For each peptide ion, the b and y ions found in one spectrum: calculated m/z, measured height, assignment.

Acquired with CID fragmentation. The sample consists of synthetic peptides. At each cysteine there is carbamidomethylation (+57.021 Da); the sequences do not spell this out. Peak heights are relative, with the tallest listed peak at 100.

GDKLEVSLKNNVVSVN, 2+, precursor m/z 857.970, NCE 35
791.944 (100) (b15 2+)
742.409 (38) (b14 2+)
642.346 (26) (b6)
698.893 (26) (b13 2+)
842.462 (26) (b8)
1396.779 (21) (b13)
1297.711 (19) (b12)
1073.595 (18) (y10)
771.946 (17) (y14 2+)
729.378 (14) (b7)
745.384 (10) (y7)
543.277 (10) (b5)
986.563 (8) (y9)
1198.643 (8) (b11)
873.479 (8) (y8)
970.557 (8) (b9)
1172.663 (7) (y11)
649.359 (6) (b12 2+)
418.230 (6) (y4)
1301.706 (6) (y12)
631.341 (5) (y6)
1084.600 (4) (b10)
651.357 (3) (y12 2+)
517.298 (3) (y5)
1483.812 (3) (b14)
414.235 (3) (b4)
1414.790 (2) (y13)
301.151 (1) (b3)
537.301 (1) (y10 2+)
319.161 (1) (y3)

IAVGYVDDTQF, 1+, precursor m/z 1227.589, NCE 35
1062.510 (100) (b10)
1043.468 (51) (y9)
934.452 (40) (b9)
833.404 (34) (b8)
944.400 (33) (y8)
603.350 (21) (b6)
718.377 (18) (b7)
724.315 (14) (y6)
504.282 (13) (b5)
887.378 (8) (y7)
625.246 (6) (y5)
1114.505 (3) (y10)
510.219 (2) (y4)
395.193 (1) (y3)
341.218 (1) (b4)

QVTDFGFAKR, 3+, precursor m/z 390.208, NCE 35
363.208 (100) (y6 2+)
471.246 (82) (y8 2+)
420.722 (42) (y7 2+)
289.674 (22) (y5 2+)
444.209 (4) (b4)
228.134 (3) (b2)
261.163 (3) (y4 2+)
520.780 (3) (y9 2+)
521.319 (3) (y4)
374.251 (3) (y3)
578.341 (1) (y5)
303.214 (1) (y2)
187.629 (1) (y3 2+)
175.119 (1) (y1)
497.753 (1) (b9 2+)
725.409 (1) (y6)
591.277 (1) (b5)
648.299 (1) (b6)
329.182 (1) (b3)
795.367 (1) (b7)
840.436 (1) (y7)

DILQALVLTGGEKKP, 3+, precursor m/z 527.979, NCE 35
677.409 (100) (y13 2+)
620.867 (19) (y12 2+)
229.118 (7) (b2)
556.837 (5) (y11 2+)
342.202 (2) (b3)
521.319 (1) (y10 2+)
464.777 (1) (y9 2+)
470.261 (1) (b4)
415.243 (1) (y8 2+)
654.382 (1) (b6)
541.298 (1) (b5)
372.261 (1) (y3)
753.451 (1) (b7)
733.932 (1) (b14 2+)
733.951 (1) (y14 2+)
358.701 (1) (y7 2+)
308.177 (1) (y6 2+)
716.394 (1) (y7)
244.166 (1) (y2)
615.346 (1) (y6)
501.303 (1) (y4)
866.535 (1) (b8)
829.478 (1) (y8)
669.885 (1) (b13 2+)
279.666 (1) (y5 2+)
558.325 (1) (y5)
1338.763 (1) (b13)
967.582 (1) (b9)
1240.726 (1) (y12)
1210.668 (1) (b12)
928.546 (1) (y9)
1081.625 (1) (b11)
1041.630 (1) (y10)
1112.667 (1) (y11)

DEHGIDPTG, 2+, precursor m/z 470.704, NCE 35
433.188 (100) (b8 2+)
667.268 (37) (b6)
274.140 (22) (y3)
552.241 (19) (b5)
389.167 (13) (y4)
764.321 (5) (b7)
382.136 (4) (b3)
382.664 (4) (b7 2+)
177.087 (3) (y2)
439.157 (3) (b4)
413.190 (2) (y8 2+)
696.331 (1) (y7)
559.272 (1) (y6)
245.077 (1) (b2)
825.374 (1) (y8)
334.138 (1) (b6 2+)
502.251 (1) (y5)
865.369 (1) (b8)
220.082 (1) (b4 2+)

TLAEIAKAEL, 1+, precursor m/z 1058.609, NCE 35
927.515 (100) (b9)
798.472 (89) (b8)
599.340 (17) (b6)
727.435 (16) (b7)
460.277 (13) (y4)
528.303 (11) (b5)
531.314 (9) (y5)
644.398 (7) (y6)
415.219 (6) (b4)
773.440 (3) (y7)
844.477 (3) (y8)